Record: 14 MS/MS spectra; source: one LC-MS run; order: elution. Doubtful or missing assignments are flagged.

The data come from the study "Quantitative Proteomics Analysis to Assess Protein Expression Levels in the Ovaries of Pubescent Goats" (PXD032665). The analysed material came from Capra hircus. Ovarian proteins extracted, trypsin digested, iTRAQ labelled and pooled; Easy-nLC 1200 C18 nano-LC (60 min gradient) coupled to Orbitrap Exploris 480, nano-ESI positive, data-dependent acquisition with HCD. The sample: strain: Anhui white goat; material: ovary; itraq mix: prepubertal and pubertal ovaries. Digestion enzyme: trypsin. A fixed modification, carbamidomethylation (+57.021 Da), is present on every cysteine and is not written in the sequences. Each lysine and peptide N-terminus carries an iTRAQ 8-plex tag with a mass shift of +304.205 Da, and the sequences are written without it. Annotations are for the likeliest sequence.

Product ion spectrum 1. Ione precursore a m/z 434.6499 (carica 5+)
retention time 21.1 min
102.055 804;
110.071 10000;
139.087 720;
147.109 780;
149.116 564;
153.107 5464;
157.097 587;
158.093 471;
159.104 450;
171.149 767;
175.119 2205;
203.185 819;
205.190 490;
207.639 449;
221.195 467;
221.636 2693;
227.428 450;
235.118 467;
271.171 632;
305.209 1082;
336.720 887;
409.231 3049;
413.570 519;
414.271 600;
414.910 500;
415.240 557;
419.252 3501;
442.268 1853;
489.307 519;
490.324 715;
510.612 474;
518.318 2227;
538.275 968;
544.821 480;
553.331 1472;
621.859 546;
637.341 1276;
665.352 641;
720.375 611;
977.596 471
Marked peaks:
110.071 imm(H)
221.636 b1^2
175.119 y1
442.268 b1
553.331 y6^2
305.209 whole tag
102.055 imm(E)
271.171 b2^2
414.271 a1
157.097 int(VG)
621.859 y7^2
414.910 y7^3
544.821 y6-17^2
510.612 y10^3
977.596 y5
158.093 y1-17
Possible peptides:
#1 HVVGETHQEQLKR [moderate]

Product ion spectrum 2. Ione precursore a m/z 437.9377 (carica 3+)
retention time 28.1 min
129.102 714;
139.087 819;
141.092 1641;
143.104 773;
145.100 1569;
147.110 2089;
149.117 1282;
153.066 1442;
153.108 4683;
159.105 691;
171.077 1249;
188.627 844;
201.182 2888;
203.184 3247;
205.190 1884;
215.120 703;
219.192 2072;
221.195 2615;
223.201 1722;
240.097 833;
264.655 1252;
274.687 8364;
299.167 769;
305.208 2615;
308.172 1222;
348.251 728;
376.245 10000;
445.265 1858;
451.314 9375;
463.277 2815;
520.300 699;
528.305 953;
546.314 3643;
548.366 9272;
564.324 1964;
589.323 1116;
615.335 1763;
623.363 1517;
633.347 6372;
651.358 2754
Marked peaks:
376.245 b1
451.314 y1
548.366 y2
274.687 y2^2
633.347 b4-18
546.314 b3-18
463.277 b2
651.358 b4
305.208 whole tag
564.324 b3
445.265 b2-18
623.363 a4
348.251 a1
Possible peptides:
#1 ASTSLPK [high]

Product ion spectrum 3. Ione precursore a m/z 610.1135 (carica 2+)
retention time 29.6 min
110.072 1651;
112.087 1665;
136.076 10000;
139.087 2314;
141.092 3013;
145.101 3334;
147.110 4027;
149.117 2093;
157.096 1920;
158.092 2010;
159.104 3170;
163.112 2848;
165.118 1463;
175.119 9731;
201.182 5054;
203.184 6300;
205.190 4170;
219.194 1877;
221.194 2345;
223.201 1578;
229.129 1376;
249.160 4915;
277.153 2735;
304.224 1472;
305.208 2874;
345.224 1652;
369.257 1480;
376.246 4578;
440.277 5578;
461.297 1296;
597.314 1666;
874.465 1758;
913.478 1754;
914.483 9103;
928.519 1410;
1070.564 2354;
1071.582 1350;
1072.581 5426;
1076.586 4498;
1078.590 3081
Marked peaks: no ion series assigned
Possible peptides: not identified

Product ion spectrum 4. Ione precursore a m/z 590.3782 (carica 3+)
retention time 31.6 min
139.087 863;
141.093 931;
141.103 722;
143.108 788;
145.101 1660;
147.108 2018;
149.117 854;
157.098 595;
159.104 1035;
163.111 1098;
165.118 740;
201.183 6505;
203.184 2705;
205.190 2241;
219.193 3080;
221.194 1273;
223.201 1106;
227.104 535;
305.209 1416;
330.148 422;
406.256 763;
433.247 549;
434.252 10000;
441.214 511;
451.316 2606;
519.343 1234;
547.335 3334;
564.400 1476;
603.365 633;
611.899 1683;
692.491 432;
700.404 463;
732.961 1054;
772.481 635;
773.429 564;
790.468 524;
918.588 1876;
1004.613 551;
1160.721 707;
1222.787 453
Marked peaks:
434.252 b1
547.335 b2
451.316 y1
611.899 y5^2
564.400 y2
305.209 whole tag
519.343 a2
406.256 a1
772.481 int(IPEK)
603.365 b5^2
773.429 b4
1222.787 y5
Possible peptides:
#1 EIPEKIK [high]

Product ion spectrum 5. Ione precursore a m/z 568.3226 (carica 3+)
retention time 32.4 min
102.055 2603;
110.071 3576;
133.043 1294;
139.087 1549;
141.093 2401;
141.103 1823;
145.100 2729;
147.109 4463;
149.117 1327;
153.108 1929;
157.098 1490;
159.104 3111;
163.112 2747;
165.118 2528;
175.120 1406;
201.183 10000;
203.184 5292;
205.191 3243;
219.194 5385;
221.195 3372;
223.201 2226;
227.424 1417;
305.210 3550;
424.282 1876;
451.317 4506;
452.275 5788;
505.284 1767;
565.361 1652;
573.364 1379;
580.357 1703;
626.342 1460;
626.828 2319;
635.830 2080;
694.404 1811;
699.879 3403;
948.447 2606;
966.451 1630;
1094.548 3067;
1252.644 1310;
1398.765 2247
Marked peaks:
452.275 b1
451.317 y1
305.210 whole tag
102.055 imm(E)
626.828 b8^2
424.282 a1
694.404 b3
505.284 y6^2
565.361 b2
626.342 y8^2
1252.644 b8
Possible peptides:
#1 FLETGREDK [low]

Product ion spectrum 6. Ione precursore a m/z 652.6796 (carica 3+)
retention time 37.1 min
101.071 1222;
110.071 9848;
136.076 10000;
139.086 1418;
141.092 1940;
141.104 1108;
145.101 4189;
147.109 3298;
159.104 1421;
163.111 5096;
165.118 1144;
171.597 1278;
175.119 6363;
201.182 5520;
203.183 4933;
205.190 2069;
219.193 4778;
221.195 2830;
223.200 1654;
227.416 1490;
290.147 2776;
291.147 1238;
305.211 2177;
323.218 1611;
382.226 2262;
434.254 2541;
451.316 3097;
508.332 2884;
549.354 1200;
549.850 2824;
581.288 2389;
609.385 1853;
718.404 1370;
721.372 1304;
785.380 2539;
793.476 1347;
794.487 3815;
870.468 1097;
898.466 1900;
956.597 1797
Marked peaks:
136.076 imm(Y)
451.316 y1
508.332 y2
434.254 b1
785.380 b4
581.288 b2
305.211 whole tag
898.466 b5
609.385 y3
101.071 imm(Q)
870.468 a5
Possible peptides:
#1 EM(ox)FGLYGQTTGK [high]
Taxon: Capra hircus

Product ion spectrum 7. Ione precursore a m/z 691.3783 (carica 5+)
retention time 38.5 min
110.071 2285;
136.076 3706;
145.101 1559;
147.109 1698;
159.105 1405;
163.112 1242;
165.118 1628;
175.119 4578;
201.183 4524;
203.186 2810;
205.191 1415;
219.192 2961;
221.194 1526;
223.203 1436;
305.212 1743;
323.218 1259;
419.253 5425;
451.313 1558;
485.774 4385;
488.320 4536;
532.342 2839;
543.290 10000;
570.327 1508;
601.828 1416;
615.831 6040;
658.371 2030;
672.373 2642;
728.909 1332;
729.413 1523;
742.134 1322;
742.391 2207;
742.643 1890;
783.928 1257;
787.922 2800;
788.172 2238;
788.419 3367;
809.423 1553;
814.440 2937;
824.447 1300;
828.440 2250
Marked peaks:
543.290 y9^2
615.831 b8^2
419.253 b1
175.119 y1
488.320 y4
485.774 y8^2
136.076 imm(Y)
814.440 y7
532.342 b2
672.373 b9^2
828.440 b16^3
305.212 whole tag
729.413 b10^2 13C
728.909 b10^2
Possible peptides:
#1 NIPVRGECIIYSNKDDRPNDLSLR [high]
Taxon: Capra hircus

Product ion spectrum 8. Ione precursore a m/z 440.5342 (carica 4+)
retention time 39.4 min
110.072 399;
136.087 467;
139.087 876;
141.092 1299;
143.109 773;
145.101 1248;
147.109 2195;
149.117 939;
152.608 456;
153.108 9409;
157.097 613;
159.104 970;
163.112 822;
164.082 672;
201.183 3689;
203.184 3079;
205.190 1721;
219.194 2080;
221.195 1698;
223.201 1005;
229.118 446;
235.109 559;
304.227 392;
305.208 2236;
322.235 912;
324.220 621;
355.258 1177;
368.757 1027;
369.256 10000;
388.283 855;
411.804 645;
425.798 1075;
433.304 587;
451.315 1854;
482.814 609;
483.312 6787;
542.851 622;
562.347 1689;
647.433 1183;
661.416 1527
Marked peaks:
369.256 b1^2
483.312 b3^2
305.208 whole tag
451.315 y1
647.433 y3
425.798 b2^2
324.220 y3^2
433.304 y1-18
Possible peptides:
#1 KLDFPVK [low]

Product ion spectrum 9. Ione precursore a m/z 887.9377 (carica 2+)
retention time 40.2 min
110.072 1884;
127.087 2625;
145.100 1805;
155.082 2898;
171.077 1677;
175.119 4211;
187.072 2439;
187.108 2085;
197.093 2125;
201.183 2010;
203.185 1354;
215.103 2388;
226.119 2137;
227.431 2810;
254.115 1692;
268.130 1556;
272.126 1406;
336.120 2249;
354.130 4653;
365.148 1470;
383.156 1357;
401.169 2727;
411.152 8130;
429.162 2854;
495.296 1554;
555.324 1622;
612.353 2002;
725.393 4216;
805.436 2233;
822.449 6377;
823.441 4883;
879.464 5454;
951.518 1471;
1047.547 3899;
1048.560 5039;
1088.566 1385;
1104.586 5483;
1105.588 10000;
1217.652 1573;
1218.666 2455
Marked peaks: no ion series assigned
Possible peptides: unidentified

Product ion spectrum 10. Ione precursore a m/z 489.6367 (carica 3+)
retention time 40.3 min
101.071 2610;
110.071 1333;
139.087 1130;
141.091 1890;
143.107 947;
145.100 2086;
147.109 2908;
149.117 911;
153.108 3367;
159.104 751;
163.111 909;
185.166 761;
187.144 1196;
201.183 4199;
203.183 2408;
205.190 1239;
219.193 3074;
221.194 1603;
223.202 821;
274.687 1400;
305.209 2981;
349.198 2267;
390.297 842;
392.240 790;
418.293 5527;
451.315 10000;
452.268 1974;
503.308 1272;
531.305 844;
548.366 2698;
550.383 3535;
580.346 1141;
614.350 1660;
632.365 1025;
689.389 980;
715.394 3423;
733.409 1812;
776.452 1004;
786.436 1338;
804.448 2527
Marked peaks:
451.315 y1
418.293 b1
550.383 y2
715.394 b4-18
305.209 whole tag
390.297 a1
Possible peptides:
#1 IGEEAIVK [high]

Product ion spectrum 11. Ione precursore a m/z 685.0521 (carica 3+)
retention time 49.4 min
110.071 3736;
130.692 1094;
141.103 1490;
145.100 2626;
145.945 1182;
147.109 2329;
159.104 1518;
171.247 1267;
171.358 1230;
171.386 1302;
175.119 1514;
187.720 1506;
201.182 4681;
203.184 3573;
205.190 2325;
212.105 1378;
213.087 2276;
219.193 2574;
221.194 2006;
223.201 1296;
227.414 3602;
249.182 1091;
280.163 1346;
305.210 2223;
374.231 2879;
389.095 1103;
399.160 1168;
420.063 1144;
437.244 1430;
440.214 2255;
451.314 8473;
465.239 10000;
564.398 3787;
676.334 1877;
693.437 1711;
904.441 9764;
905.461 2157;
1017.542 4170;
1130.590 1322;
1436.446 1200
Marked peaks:
465.239 b1
904.441 b5
451.314 y1
564.398 y2
440.214 int(PNLD)
305.210 whole tag
676.334 b3
693.437 y3
437.244 a1
Possible peptides:
#1 CPNLDLIETEIK [high]

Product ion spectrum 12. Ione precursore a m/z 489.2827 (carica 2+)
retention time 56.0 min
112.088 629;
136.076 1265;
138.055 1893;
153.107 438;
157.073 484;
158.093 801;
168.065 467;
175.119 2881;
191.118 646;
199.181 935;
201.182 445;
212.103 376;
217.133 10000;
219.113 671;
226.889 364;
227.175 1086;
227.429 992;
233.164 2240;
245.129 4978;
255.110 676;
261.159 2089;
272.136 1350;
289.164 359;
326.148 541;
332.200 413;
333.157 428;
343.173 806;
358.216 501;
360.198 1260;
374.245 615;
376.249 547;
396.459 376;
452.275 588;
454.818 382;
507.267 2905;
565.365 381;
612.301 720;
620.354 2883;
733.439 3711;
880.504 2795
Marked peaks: no ion series assigned
Possible peptides: unassigned

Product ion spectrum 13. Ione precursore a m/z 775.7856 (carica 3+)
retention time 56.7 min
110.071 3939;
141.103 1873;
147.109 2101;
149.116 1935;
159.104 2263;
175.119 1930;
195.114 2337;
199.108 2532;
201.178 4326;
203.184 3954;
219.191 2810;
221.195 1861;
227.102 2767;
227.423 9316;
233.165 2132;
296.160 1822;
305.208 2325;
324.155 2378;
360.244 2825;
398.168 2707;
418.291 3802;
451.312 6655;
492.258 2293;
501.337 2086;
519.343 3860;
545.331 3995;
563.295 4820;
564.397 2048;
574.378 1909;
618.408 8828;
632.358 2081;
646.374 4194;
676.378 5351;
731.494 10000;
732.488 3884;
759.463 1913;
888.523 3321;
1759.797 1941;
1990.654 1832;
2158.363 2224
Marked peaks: no ion series assigned
Possible peptides: not identified

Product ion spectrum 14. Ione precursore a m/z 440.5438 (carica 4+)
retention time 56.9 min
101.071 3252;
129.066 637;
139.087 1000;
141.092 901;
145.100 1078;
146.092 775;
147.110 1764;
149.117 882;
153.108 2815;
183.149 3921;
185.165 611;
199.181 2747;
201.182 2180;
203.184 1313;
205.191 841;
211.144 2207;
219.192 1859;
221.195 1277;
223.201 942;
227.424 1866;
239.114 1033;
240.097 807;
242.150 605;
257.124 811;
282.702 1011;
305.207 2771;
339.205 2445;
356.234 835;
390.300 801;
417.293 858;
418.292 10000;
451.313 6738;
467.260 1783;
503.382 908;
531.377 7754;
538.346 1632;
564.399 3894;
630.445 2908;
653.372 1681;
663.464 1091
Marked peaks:
418.292 b1
531.377 b2
451.313 y1
183.149 int(PI-28)
564.399 y2
101.071 imm(Q)
630.445 b3
305.207 whole tag
211.144 int(PI)
467.260 int(PIQQ)
663.464 y3
282.702 y2^2
503.382 a2
257.124 int(QQ)
390.300 a1
242.150 int(IQ)
Possible peptides:
#1 ILVPIQQVLK [moderate]